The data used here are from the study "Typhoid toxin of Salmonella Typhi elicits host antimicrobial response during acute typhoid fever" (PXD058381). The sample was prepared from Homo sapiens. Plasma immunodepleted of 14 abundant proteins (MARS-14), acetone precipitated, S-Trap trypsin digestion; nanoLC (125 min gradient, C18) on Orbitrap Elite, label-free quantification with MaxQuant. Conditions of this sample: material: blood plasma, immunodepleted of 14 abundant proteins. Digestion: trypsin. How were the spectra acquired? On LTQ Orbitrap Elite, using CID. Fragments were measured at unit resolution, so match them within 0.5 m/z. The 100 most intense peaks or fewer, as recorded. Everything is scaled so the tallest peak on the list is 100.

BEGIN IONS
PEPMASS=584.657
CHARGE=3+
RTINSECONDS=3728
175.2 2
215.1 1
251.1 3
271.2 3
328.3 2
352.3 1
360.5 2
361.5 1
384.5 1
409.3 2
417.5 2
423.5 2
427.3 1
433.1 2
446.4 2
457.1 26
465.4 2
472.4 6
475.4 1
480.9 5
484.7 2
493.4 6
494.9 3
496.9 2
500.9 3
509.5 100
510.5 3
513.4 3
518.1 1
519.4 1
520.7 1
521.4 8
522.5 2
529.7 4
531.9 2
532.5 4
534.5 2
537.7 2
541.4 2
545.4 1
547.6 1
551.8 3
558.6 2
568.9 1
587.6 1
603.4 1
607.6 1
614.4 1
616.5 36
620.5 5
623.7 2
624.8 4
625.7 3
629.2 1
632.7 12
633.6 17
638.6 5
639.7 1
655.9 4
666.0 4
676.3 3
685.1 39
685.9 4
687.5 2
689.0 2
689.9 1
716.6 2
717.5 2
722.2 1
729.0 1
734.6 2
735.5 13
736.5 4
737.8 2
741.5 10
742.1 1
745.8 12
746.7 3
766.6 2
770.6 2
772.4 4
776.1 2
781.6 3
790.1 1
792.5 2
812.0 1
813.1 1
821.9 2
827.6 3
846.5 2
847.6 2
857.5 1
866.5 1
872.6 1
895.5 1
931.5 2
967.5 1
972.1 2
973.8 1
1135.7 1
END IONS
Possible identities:
1. (+27.99)-LELHVDGPPPRPQLR - strong
PTMs: formylation on the N-terminus | Theoretical neutral mass: 1750.9479 Da | Share of listed intensity explained: 54% | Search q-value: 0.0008 | Order taken from the database: L1-E2, V5-D6, P8-R11, P12-R15
Labelled peaks:
y9++	509.5
y12++	685.1
y11++	616.5
y12+++	457.1
b6	735.5
y13++	741.5
b4	521.4
y8++	480.9
b6 13C	736.5
y4	513.4
b2	271.2
b6-H2O	717.5
b7	792.5
b4 13C	522.5